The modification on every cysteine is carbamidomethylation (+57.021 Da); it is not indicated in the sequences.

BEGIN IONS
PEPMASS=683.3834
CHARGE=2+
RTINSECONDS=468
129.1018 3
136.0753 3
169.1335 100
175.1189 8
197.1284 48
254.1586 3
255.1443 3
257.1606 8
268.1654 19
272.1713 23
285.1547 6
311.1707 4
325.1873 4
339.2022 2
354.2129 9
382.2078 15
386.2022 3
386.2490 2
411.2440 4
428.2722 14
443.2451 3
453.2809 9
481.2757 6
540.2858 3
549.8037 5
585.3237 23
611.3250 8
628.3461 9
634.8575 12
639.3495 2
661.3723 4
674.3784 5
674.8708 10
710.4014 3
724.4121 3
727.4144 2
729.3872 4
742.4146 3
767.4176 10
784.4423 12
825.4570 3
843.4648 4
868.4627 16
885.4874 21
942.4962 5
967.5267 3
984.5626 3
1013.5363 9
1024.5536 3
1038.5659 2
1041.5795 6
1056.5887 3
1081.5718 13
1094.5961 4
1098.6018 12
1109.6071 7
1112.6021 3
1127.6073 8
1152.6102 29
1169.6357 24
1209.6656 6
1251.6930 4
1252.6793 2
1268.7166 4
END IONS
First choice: PVAGGVTGVAERPR
Confidence in the match: 99%
Mods: none
Molecular formula: C58H100N20O18
Calculated mass: 1364.7524 Da
Matched intensity: 84%
Bonds covered: 12 of 13
Order not shown by the fragments: A10-E11
Peak labels: [(169.1335, "a2"), (175.1189, "y1"), (197.1284, "b2"), (254.1586, "y2-18"), (255.1443, "y2-17"), (268.1654, "b3"), (272.1713, "y2"), (285.1547, "internal VAGG"), (325.1873, "b4"), (354.2129, "a5"), (382.2078, "b5"), (411.2440, "y3-17"), (428.2722, "y3"), (443.2451, "y8^2"), (453.2809, "a6"), (481.2757, "b6"), (540.2858, "y4-17"), (549.8037, "y11^2"), (585.3237, "y12^2"), (611.3250, "y5-17"), (628.3461, "y5"), (634.8575, "y13^2"), (639.3495, "b8"), (674.3784, "parent-18^2"), (674.8708, "parent-17^2"), (727.4144, "y6"), (767.4176, "y7-17"), (784.4423, "y7"), (868.4627, "y8-17"), (885.4874, "y8"), (967.5267, "y9-17"), (984.5626, "y9"), (1024.5536, "y10-17"), (1041.5795, "y10"), (1081.5718, "y11-17"), (1094.5961, "b12"), (1098.6018, "y11"), (1152.6102, "y12-17"), (1169.6357, "y12"), (1268.7166, "y13")]

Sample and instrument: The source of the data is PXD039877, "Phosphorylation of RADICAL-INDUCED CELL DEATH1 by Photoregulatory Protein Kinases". The sample was obtained from Arabidopsis thaliana. Proteins were proteolysed with trypsin. Mass spectrometer Q Exactive HF, fragmentation HCD.